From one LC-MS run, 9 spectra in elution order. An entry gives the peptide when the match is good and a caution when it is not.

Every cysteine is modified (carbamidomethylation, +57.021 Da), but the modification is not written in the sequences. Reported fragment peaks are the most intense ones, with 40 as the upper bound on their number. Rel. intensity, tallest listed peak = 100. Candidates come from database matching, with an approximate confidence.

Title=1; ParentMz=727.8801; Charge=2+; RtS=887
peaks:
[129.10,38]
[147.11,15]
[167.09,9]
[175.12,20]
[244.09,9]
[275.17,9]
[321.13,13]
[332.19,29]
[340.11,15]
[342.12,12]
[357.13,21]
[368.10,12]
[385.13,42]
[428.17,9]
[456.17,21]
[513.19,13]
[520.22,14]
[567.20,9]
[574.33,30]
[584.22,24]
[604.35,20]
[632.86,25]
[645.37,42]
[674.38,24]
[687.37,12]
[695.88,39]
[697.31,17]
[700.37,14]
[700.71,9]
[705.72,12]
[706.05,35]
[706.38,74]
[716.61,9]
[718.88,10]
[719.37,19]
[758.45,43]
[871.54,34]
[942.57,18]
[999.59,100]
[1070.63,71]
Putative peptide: (carb)-M(ox)GHAGAIIAGGKGGAK, probability 99%
Modified residues: carbamylation on the N-terminus and oxidation on M1
Calculated monoisotopic mass: 1453.7460 Da
Protein's organism: Homo sapiens
Peak assignments: {"y1": 147.11, "y3": 275.17, "y4": 332.19, "y7": 574.33, "y8": 645.37, "y9": 758.45, "y10": 871.54, "y11": 942.57, "y12": 999.59, "y13": 1070.63, "y14 2+": 604.35, "y15 2+": 632.86, "b3": 385.13, "b4": 456.17, "b5": 513.19, "b6": 584.22, "b7": 697.31, "y1-H2O": 129.10, "b3-CH4SO": 321.13, "b6-CH4SO": 520.22, "a3": 357.13, "a4": 428.17, "prec-CH4SO 2+": 695.88, "prec-H2O 2+": 718.88, "prec-NH3 2+": 719.37}

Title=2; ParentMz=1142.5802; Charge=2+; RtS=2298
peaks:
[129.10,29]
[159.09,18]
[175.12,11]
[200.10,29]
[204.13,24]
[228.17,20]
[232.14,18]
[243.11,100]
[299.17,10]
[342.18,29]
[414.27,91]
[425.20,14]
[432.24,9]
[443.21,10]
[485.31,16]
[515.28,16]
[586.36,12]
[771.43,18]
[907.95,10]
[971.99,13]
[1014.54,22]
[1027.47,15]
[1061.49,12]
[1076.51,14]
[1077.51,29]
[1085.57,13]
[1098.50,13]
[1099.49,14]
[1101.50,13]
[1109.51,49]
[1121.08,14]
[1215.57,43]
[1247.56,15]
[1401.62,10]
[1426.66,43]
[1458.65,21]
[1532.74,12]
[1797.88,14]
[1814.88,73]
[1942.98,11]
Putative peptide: (carb)-AQVKPGQTCSVAGWGQTAPLGK, probability 99%
Modified residues: carbamylation on the N-terminus
Calculated monoisotopic mass: 2283.1430 Da
Protein's organism: Homo sapiens
Peak assignments: {"y2": 204.13, "y4": 414.27, "y5": 485.31, "y6": 586.36, "y8": 771.43, "y10": 1014.54, "y11": 1085.57, "y15": 1532.74, "y18": 1814.88, "y18 2+": 907.95, "y19": 1942.98, "y19 2+": 971.99, "b2": 243.11, "b3": 342.18, "y1-H2O": 129.10, "internal VK": 228.17, "W immonium": 159.09}

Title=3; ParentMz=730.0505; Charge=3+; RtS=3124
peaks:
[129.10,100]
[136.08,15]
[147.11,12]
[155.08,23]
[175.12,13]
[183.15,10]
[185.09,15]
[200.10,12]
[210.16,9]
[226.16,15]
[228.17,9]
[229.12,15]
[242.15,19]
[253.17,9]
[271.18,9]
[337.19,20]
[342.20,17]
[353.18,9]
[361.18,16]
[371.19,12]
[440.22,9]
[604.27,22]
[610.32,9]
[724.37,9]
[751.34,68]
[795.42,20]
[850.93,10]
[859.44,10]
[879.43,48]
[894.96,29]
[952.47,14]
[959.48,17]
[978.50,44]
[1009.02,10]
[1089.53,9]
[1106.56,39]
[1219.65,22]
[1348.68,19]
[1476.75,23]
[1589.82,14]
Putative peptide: (carb)-KVEAQLQELQVKFNEGER, probability 99%
Modified residues: carbamylation on the N-terminus
Calculated monoisotopic mass: 2187.1284 Da
Protein's organism: Homo sapiens
Peak assignments: {"y1": 175.12, "y3": 361.18, "y5": 604.27, "y6": 751.34, "y7": 879.43, "y7 2+": 440.22, "y8": 978.50, "y9": 1106.56, "y10": 1219.65, "y10 2+": 610.32, "y11": 1348.68, "y12": 1476.75, "y13": 1589.82, "y13 2+": 795.42, "y14 2+": 859.44, "y15 2+": 894.96, "y16 2+": 959.48, "y17 2+": 1009.02, "b2": 271.18, "y9-NH3": 1089.53, "y14-NH3 2+": 850.93, "b2-H2O": 253.17, "b8-NH3": 952.47, "prec-NH3 3+": 724.37, "internal AQ": 200.10, "internal VK": 228.17, "internal VE": 229.12, "internal QL": 242.15, "internal LQE-H2O": 353.18, "internal LQE": 371.19}

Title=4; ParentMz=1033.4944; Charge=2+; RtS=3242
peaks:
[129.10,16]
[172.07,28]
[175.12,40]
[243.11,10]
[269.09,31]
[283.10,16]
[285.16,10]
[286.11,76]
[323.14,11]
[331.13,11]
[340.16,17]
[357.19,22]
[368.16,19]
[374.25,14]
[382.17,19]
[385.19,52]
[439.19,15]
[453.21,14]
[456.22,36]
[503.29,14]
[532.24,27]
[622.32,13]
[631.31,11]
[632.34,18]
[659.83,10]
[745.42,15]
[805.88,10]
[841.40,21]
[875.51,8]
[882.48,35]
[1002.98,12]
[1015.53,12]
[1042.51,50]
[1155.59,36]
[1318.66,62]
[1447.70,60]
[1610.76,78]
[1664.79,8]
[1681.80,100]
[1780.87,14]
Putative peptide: (carb)-QNVAYEYLCHLEEAKR, probability 99%
Modified residues: carbamylation on the N-terminus
Calculated monoisotopic mass: 2064.9687 Da
Protein's organism: Homo sapiens
Peak assignments: {"y1": 175.12, "y3": 374.25, "y4": 503.29, "y5": 632.34, "y6": 745.42, "y7": 882.48, "y8": 1042.51, "y9": 1155.59, "y10": 1318.66, "y10 2+": 659.83, "y11": 1447.70, "y12": 1610.76, "y12 2+": 805.88, "y13": 1681.80, "y13 2+": 841.40, "y14": 1780.87, "b1": 172.07, "b2": 286.11, "b3": 385.19, "b4": 456.22, "y13-NH3": 1664.79, "b2-NH3": 269.09, "b3-NH3": 368.16, "b4-NH3": 439.19, "a3": 357.19, "internal NVA": 285.16}

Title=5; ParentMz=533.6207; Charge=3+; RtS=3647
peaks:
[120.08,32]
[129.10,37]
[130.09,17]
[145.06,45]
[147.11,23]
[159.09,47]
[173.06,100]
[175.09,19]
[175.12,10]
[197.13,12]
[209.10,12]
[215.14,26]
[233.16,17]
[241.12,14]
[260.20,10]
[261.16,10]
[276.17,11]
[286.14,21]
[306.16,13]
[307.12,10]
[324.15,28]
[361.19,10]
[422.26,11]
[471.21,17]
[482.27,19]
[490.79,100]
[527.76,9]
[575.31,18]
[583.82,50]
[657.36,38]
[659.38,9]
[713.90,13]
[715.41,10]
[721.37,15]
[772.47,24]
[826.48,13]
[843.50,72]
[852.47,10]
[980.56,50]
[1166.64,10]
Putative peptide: (carb)-ELFWHALRENLK, probability 99%
Modified residues: carbamylation on the N-terminus
Calculated monoisotopic mass: 1597.8365 Da
Protein's organism: Homo sapiens
Peak assignments: {"y1": 147.11, "y2": 260.20, "y5": 659.38, "y6": 772.47, "y7": 843.50, "y7 2+": 422.26, "y8": 980.56, "y8 2+": 490.79, "y9": 1166.64, "y9 2+": 583.82, "y10 2+": 657.36, "y11 2+": 713.90, "b1": 173.06, "b2": 286.14, "y1-H2O": 129.10, "y1-NH3": 130.09, "y7-NH3": 826.48, "y8-NH3 2+": 482.27, "y9-NH3 2+": 575.31, "a1": 145.06, "internal HA": 209.10, "internal LF-CO": 233.16, "internal LF": 261.16, "internal WH": 324.15, "internal FWH": 471.21, "F immonium": 120.08, "W immonium": 159.09}

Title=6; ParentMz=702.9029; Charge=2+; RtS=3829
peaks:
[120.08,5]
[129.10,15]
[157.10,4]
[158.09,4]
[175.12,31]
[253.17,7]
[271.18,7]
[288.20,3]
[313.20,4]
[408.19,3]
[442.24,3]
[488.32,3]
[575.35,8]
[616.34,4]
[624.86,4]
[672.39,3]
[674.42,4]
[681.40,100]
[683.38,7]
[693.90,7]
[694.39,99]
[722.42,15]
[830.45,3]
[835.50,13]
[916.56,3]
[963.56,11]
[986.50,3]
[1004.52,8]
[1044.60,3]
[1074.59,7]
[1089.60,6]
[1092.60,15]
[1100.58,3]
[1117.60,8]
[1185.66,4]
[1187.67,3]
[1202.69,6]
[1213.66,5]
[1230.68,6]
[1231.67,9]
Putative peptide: (carb)-IREQLFSSLLR, probability 99%
Modified residues: carbamylation on the N-terminus
Calculated monoisotopic mass: 1403.7885 Da
Protein's organism: Homo sapiens
Peak assignments: {"y1": 175.12, "y2": 288.20, "y4": 488.32, "y5": 575.35, "y6": 722.42, "y7": 835.50, "y8": 963.56, "y9": 1092.60, "y10 2+": 624.86, "b1": 157.10, "b2": 313.20, "b3": 442.24, "b5": 683.38, "b6": 830.45, "b8": 1004.52, "b9": 1117.60, "b10": 1230.68, "y1-NH3": 158.09, "y2-NH3": 271.18, "y9-H2O": 1074.59, "y10-NH3": 1231.67, "y10-NH3 2+": 616.34, "b8-H2O": 986.50, "b9-NH3": 1100.58, "b10-NH3": 1213.66, "a1": 129.10, "a9": 1089.60, "a10": 1202.69, "prec-H2O 2+": 693.90, "prec-NH3 2+": 694.39, "F immonium": 120.08}

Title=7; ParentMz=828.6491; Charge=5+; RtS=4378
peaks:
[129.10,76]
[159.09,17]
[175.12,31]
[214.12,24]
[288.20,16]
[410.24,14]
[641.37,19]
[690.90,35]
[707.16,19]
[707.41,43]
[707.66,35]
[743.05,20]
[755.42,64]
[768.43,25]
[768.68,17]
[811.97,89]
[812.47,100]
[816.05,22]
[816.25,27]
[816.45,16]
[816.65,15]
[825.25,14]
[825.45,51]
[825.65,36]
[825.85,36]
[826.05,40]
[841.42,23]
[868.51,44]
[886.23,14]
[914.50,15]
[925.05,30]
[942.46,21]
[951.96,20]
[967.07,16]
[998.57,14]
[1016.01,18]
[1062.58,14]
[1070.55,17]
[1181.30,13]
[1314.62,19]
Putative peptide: KAGTQIENIDEDFRDGLKLM(ox)LLLEVISGERLPKPER, probability 90%
Modified residues: oxidation on M20
Calculated monoisotopic mass: 4138.2096 Da
Protein's organism: Homo sapiens
Peak assignments: {"y1": 175.12, "y11 2+": 641.37, "y12 2+": 690.90, "y13 2+": 755.42, "y14 2+": 811.97, "y15 2+": 868.51, "y16 2+": 925.05, "y17 2+": 998.57, "b10": 1070.55, "b12": 1314.62, "b17 2+": 951.96, "b18 2+": 1016.01, "prec-NH3 5+": 825.25, "y14 2+ isotope": 812.47, "prec-NH3 5+ isotope": 825.45, "prec-NH3 5+ 2nd isotope": 825.65, "prec-NH3 5+ 3rd isotope": 825.85}

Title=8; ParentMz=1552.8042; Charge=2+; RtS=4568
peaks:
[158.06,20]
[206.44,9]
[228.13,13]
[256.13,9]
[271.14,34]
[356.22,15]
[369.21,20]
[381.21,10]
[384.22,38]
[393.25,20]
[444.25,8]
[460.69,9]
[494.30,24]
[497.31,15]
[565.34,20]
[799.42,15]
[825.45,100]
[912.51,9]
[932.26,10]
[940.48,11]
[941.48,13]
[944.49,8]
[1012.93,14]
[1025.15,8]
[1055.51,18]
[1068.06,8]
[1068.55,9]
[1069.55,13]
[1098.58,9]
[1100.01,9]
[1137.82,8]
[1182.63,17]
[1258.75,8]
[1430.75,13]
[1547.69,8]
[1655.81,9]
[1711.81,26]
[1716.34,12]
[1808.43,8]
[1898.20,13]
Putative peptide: NIILEEGK(ac)EILVGDVGQTVDDPYATFVK, probability 70% or (ac)-NIILEEGKEILVGDVGQTVDDPYATFVK, probability 20%
Protein's organism: Homo sapiens
Peak assignments (first sequence): {"y3": 393.25, "y4": 494.30, "y5": 565.34, "y7": 825.45, "y8": 940.48, "y9": 1055.51, "y16": 1711.81, "b2": 228.13, "b9": 1068.55, "y26-NH3 2+": 1430.75, "internal ILE": 356.22}

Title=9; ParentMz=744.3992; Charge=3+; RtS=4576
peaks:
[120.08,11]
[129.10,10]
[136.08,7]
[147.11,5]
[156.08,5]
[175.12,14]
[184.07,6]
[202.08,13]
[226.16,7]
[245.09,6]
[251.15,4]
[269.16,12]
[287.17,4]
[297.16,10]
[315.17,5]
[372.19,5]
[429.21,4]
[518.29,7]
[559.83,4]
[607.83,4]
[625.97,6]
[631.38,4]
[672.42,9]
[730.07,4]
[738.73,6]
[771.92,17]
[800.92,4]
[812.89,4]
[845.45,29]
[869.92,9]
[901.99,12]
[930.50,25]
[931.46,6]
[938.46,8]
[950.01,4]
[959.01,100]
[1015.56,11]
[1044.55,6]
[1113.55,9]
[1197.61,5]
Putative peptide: (carb)-GTLGGLFSQILQGEDIVRER, probability 90%
Modified residues: carbamylation on the N-terminus
Calculated monoisotopic mass: 2230.1706 Da
Protein's organism: Homo sapiens
Peak assignments: {"y1": 175.12, "y5": 672.42, "y10 2+": 607.83, "y13 2+": 771.92, "y14 2+": 845.45, "y15 2+": 901.99, "y16 2+": 930.50, "y17 2+": 959.01, "y18 2+": 1015.56, "b2": 202.08, "b3": 315.17, "b4": 372.19, "b5": 429.21, "y10-NH3": 1197.61, "y17-H2O 2+": 950.01, "b2-H2O": 184.07, "b3-H2O": 297.16, "a3": 287.17, "F immonium": 120.08}

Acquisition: Organism of origin: Homo sapiens. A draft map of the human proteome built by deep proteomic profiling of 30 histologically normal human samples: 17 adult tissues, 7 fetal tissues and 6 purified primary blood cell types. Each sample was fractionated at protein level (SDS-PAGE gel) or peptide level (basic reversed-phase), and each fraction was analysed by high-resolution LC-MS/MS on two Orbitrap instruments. Recorded for this sample: clinical group: histologically normal; time: adult; material: natural killer cells; extract: basic reversed-phase peptide fractionation; method: basic reversed-phase fractionation, LTQ Orbitrap Elite; fraction: 08. The digest was prepared with trypsin. Fragmentation | HCD.